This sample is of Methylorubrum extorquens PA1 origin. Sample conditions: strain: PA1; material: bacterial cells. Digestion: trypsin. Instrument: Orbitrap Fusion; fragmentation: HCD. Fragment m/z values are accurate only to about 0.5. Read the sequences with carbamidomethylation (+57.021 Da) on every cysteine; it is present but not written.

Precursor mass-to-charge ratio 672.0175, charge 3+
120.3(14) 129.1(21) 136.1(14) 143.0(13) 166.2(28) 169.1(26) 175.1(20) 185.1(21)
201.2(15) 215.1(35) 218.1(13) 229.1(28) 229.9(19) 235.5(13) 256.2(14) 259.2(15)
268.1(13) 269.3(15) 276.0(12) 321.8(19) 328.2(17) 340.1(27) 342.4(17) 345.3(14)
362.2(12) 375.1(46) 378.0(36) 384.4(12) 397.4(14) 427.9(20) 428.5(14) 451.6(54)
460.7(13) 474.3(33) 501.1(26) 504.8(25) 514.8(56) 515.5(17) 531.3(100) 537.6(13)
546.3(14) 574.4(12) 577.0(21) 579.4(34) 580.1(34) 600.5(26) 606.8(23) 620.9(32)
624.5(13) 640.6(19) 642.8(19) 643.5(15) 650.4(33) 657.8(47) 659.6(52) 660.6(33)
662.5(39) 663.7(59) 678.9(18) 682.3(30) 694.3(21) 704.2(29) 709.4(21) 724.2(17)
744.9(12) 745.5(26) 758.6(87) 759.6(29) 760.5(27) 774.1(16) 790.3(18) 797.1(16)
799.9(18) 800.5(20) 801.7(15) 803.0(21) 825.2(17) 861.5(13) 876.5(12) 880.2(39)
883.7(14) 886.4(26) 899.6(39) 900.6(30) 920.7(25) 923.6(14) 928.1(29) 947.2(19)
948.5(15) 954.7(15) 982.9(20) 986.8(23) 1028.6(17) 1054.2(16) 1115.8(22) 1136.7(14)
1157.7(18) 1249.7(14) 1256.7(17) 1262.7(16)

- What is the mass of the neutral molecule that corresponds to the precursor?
  2013.031 Da, from (m/z − 1.00728) × 3.

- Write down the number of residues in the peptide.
  19 residues long.

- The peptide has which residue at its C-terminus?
  R = arginine.

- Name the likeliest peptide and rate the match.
  - GRVFDGPAVEEVVQGVAER, 99%

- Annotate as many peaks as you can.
  531.3: y5
758.6: y7
514.8: b10(2+)
659.6: y6
375.1: y3
899.6: b9
579.4: b11(2+)
474.3: y4
759.6: y7 M+1
920.7: b18(2+)
986.8: y9
1115.8: y10
800.5: b8
175.1: y1
1157.7: b11
1256.7: b12
1028.6: b10
643.5: y12(2+)
120.3: imm. F

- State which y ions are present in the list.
  y1, y3, y4, y5, y6, y7, y9, y10 and y12.

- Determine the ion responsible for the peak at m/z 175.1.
  Peak at m/z 175.1, assigned y1: the last residue (R), charge 1+.

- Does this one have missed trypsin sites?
  Yes, 1: after R2.